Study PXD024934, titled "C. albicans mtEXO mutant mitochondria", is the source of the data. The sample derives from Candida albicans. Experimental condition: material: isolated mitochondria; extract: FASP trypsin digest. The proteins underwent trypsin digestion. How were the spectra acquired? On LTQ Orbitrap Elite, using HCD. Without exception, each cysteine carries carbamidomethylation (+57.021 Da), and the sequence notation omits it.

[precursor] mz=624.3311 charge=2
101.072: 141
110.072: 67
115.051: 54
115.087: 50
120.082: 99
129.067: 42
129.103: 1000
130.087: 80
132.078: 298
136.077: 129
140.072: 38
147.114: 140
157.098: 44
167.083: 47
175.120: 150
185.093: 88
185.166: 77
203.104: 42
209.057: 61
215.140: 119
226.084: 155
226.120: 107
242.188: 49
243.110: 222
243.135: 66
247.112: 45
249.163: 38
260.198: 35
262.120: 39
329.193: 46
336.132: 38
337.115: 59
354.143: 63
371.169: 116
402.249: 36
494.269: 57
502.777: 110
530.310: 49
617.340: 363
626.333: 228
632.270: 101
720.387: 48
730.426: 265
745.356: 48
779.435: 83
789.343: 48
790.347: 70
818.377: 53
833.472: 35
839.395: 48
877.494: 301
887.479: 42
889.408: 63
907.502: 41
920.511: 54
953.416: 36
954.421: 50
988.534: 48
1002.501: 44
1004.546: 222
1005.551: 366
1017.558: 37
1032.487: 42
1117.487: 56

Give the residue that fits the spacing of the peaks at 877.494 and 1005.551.
The gap is 128.057, which matches glutamine (Q), residue mass 128.059.

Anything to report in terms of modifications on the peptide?
None.

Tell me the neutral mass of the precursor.
1246.648 Da, found by subtracting 1.00728 from the m/z and multiplying the difference by 2.

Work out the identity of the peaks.
  175.120 y1 +R
  402.249 y3 +NL
  530.310 y4 +Q
  617.340 y5 +S
  730.426 y6 +I
  877.494 y7 +F
  1005.551 y8 +Q
  243.110 b2 +NQ
  371.169 b3 +Q
  988.534 y8-17
  226.084 b2-17
  354.143 b3-17
  101.072 imm. Q
  120.082 imm. F

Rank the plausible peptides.
NQQFISQNLR - high

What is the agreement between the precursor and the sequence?
Expected m/z 624.3282; deviation +4.7 ppm.

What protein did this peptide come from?
MICOS complex subunit MIC12 (CAALFM_CR07370WA, Q59RQ1), residues 28 to 37.

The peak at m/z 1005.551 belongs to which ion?
Ion y8 is the peak at m/z 1005.551: the last 8 residues (QFISQNLR), charge 1+.